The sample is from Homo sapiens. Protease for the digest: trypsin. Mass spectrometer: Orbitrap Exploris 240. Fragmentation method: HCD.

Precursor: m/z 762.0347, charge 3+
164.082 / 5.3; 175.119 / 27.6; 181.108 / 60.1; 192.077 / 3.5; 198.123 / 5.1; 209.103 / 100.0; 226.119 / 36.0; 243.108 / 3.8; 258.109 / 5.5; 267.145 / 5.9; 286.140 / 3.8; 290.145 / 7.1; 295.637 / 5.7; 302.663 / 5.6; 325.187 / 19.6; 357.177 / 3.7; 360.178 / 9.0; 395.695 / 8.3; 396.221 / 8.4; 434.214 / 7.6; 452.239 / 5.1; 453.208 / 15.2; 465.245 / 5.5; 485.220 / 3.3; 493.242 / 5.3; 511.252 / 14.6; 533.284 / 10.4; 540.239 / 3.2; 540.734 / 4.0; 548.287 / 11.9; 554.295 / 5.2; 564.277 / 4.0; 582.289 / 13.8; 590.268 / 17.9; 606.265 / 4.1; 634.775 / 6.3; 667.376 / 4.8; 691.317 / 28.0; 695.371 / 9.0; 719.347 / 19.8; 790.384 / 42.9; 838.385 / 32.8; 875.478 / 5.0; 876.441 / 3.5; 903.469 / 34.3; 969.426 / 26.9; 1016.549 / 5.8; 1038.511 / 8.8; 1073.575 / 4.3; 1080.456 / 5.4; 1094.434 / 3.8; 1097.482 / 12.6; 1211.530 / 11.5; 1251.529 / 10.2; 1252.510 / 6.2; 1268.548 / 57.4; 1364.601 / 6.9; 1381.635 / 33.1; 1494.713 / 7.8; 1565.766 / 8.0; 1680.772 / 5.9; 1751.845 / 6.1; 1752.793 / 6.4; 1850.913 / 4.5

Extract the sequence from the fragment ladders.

Precursor at m/z 762.0347 and 3+, hence neutral mass 2283.082 Da.

In the y series, reading runs from the C-terminus and begins at water plus a proton (19.018):
y1 175.119: +156.101 = R
y2 290.145: +115.026 = D
y3 453.208: +163.063 = Y
y4 590.268: +137.060 = H
y5 691.317: +101.049 = T
y6 838.385: +147.068 = F
y7 969.426: +131.041 = M
y8 1097.482: +128.056 = Q
y9 1211.530: +114.048 = N
y10 1268.548: +57.018 = G
y11 1381.635: +113.087 = L/I
y12 1494.713: +113.078 = L/I
y13 1565.766: +71.053 = A
Last y ion to MH+: 718.32 = a gap that this step does not resolve

b series (read from the N-terminus; start 1.007, a proton):
b2 209.103: +208.096 = a gap that could be A + H
b4 434.214: +225.111 = a gap that could be P + Q
b5 533.284: +99.070 = V
b(n) 719.347: +186.063 = a gap that could be W, or A + D, or E + G
b(n) 790.384: +71.037 = A
b(n) 903.469: +113.085 = L/I
b(n) 1016.549: +113.080 = L/I
b(n) 1073.575: +57.026 = G

What the steps support is [208.096][225.111]V[186.063]ALLGNQMFTHYDR; they leave the rest open. Any L could be I.

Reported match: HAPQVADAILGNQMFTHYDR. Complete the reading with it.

- HA: calculated 208.096, observed 208.096
- PQ: calculated 225.111, observed 225.111
- AD: calculated 186.064, observed 186.063
Total: 2283.085 Da calculated, 2283.082 Da from the precursor.

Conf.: near certain
What each peak is: 175.119 (y1+), 290.145 (y2+), 453.208 (y3+), 590.268 (y4+), 295.637 (y4++), 691.317 (y5+), 838.385 (y6+), 969.426 (y7+), 485.220 (y7++), 1097.482 (y8+), 1211.530 (y9+), 606.265 (y9++), 1268.548 (y10+), 634.775 (y10++), 1381.635 (y11+), 1494.713 (y12+), 1565.766 (y13+), 1680.772 (y14+), 1038.511 (y18++), 209.103 (b2+), 434.214 (b4+), 533.284 (b5+), 267.145 (b5++), 302.663 (b6++), 719.347 (b7+), 360.178 (b7++), 790.384 (b8+), 395.695 (b8++), 903.469 (b9+), 452.239 (b9++), 1016.549 (b10+), 1073.575 (b11+), 1080.456 (y8-NH3+), 540.239 (y8-H2O++), 540.734 (y8-NH3++), 1251.529 (y10-NH3+), 1364.601 (y11-NH3+), 181.108 (a2+), 875.478 (a9+), 198.123 (internal PQ-CO), 226.119 (internal PQ), 243.108 (internal NQ), 258.109 (internal ADA), 286.140 (internal VAD), 325.187 (internal PQV), 357.177 (internal VADA), 511.252 (internal PQVAD), 582.289 (internal PQVADA)